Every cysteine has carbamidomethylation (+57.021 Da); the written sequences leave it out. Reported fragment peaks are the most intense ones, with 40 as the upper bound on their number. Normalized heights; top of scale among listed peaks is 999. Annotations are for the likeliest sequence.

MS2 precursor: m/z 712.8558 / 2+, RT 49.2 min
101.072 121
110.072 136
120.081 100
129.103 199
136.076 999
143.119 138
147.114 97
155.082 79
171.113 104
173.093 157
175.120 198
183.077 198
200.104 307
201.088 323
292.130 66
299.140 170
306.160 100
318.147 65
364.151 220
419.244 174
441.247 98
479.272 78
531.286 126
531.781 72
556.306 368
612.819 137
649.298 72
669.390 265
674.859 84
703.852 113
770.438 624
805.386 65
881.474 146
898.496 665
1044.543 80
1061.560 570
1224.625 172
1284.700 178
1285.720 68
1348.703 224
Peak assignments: y1+ at 175.120, y2+ at 306.160, y3+ at 419.244, y4+ at 556.306, y5+ at 669.390, y6+ at 770.438, y7+ at 898.496, y8+ at 1061.560, y8++ at 531.286, y9+ at 1224.625, y9++ at 612.819, b2+ at 201.088, b3+ at 364.151, y7-NH3+ at 881.474, y8-NH3+ at 1044.543, b2-H2O+ at 183.077, a2+ at 173.093, p-H2O++ at 703.852, internal YQ at 292.130, Imm-Q at 101.072, Imm-H at 110.072, Imm-Y at 136.076
Ranking:
1) EAYYQTLHLMR, probability 0.99
PTMs: none
Molecular formula: C64H97N17O18S
Calculated mass: 1423.6918 Da
Precursor error: +3.7 ppm
Explained intensity: 73%
Backbone bonds with an ion: 9 of 10
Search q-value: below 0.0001
Protein match: Serine/threonine-protein kinase RIO3 (RIOK3, O14730)
Location: 384-394
Precursor neutral mass: 1423.697 Da

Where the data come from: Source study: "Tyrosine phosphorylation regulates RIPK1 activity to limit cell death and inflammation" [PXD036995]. Source organism: Homo sapiens. Anti-Flag immunoprecipitation of overexpressed Flag-RIPK1 from HEK293T cells, SDS-PAGE, gel band excision, reduction/alkylation, in-gel trypsin digestion; nanoLC (EASY-nLC 1000, C18, 60 min) on Orbitrap Fusion, data-dependent acquisition. Experimental condition: strain: HEK293T; material: cells; genotype: overexpression of Flag-tagged human RIPK1; treatment: anti-Flag pull-down of Flag-RIPK1; extract: anti-Flag immunoprecipitate, in-gel tryptic digest. Protease for the digest: trypsin. Instrument: Orbitrap Fusion (fragmentation by HCD).